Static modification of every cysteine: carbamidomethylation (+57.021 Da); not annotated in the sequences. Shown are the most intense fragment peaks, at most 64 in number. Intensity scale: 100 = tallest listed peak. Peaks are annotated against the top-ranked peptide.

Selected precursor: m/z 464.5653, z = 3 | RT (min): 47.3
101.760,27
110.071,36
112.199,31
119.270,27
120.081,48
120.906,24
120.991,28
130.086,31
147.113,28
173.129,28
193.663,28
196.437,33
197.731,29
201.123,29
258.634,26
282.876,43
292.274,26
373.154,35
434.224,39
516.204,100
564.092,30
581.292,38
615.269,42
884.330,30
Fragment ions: y1 +K = 147.11, y4 +TGE = 434.22, y5 +F = 581.29, b4 = 516.20, b5 +V = 615.27, y1-NH3 = 130.09, immonium F = 120.08
Peptide candidates:
1) DREDVVPFTGEK | very likely, 90%
Chemical formula: C60H94N16O22; Share of listed intensity explained: 39%; Cleavages seen: 5 of 11; Species: Sparus aurata; Order taken from the database: D1-D4, V6-P7, T9-E11

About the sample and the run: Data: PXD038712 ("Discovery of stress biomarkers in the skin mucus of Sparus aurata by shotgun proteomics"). Taxonomy: Sparus aurata. Experimental condition: material: skin mucus; treatment: hypoxia. Protease used: trypsin. The spectra were recorded on Q Exactive.